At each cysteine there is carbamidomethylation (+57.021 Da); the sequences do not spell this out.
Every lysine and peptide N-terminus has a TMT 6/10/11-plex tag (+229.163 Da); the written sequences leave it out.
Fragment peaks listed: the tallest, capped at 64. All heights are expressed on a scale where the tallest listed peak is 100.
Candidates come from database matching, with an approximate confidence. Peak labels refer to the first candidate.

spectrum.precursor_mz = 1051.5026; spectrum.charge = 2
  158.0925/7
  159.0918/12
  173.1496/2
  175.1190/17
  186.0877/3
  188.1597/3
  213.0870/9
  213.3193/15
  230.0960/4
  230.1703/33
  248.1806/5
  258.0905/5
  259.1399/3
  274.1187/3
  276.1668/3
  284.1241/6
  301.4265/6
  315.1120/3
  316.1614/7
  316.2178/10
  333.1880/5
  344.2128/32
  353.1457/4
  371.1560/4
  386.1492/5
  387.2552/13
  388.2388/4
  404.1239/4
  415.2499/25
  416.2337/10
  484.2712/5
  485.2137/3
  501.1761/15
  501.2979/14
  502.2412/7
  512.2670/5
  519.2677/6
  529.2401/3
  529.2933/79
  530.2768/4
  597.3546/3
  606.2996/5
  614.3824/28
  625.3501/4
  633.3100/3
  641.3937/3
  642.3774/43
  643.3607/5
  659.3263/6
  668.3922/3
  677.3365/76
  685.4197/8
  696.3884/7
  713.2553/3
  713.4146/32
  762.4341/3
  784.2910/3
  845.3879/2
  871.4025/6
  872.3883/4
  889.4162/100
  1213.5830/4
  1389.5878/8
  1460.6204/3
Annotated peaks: y(1) 175.1190, y(2) 276.1668, y(3) 333.1880, y(4) 519.2677, y(5) 606.2996, y(6) 677.3365, y(8) 889.4162, y(13) 1389.5878, y(14) 1460.6204, b(1) 344.2128, b(2) 415.2499, b(3) 529.2933, b(4) 642.3774, b(5) 713.4146, b(10) 1213.5830, y(1)-17 158.0925, y(2)-17 259.1399, y(3)-17 316.1614, y(4)-17 502.2412, y(6)-18 659.3263, y(8)-18 871.4025, y(8)-17 872.3883, y(10)-18^2 529.2401, b(3)-17 512.2670, b(4)-17 625.3501, b(5)-17 696.3884, a(1) 316.2178, a(2) 387.2552, a(3) 501.2979, a(4) 614.3824, a(5) 685.4197, internal AN 186.0877, internal DP 213.0870, internal PC-28 230.0960, internal PC 258.0905, internal SW 274.1187, internal ADP 284.1241, internal PCG 315.1120, internal PDAS 371.1560, internal APCG 386.1492, internal CGAD 404.1239, internal PCGAD 501.1761, imm. W 159.0918, cleaved tag 230.1703
Call: NANLAPCGADPDASWGTR
Confidence in the match: confident, 99%
Modifications: only the fixed ones; Molecular formula: C85[13C]4H137N26[15N]O30S; Theoretical neutral mass: 2100.9850 Da; Error: +2.7 ppm; Bonds covered: 12 of 17; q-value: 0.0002; Source protein: Actin-binding LIM protein 2 (Ablim2, Q8BL65); Measured neutral mass: 2100.991 Da; Order not fixed by the main ion series: P6-D10, P11-D12

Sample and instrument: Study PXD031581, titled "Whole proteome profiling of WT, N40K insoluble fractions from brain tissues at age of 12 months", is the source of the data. Sample from Mus musculus. Experimental condition: run type: fraction series; material: hippocampus; time: 12 months of age; extract: RIPA-insoluble fraction (8 M urea, 2% SDS); tmt mix: wild type and N40K transgenic; fraction: 33. Proteolysis: trypsin. Precursors were fragmented using HCD; instrument: Q Exactive HF.